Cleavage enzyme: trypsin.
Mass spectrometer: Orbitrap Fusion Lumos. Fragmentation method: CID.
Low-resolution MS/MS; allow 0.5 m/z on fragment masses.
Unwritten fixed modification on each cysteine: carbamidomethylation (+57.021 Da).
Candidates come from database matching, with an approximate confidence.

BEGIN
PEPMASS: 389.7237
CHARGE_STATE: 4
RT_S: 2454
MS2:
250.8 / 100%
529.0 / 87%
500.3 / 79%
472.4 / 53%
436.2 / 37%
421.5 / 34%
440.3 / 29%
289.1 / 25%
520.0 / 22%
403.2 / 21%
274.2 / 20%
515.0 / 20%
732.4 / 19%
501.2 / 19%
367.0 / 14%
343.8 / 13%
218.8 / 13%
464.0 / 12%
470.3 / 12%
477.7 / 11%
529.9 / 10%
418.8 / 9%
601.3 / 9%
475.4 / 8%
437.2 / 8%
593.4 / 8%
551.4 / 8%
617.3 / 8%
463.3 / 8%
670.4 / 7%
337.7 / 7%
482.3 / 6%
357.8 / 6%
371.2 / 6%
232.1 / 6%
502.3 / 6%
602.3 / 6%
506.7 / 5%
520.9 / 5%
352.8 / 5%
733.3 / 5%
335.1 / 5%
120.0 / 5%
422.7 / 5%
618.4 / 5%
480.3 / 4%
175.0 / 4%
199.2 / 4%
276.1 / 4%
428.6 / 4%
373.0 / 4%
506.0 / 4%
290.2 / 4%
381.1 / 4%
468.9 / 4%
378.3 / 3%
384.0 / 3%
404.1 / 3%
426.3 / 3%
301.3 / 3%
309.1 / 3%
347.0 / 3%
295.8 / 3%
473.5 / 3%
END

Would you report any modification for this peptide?
The answer is no.

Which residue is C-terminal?
Arginine, R.

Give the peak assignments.
  175.0 y1 +R
  274.2 y2 +V
  403.2 y3 +E
  500.3 y4 +P
  250.8 y4²⁺
  670.4 y6 +GL
  472.4 b9²⁺
  529.0 b10²⁺ +L
  482.3 y4-H2O
  593.4 y11-H2O²⁺
  520.0 b10-H2O²⁺
  404.1 y3 M+1
  501.2 y4 M+1

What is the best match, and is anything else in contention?
QSHLGHLLGLPEVR
ID confidence: 99%

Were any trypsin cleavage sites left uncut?
It has none.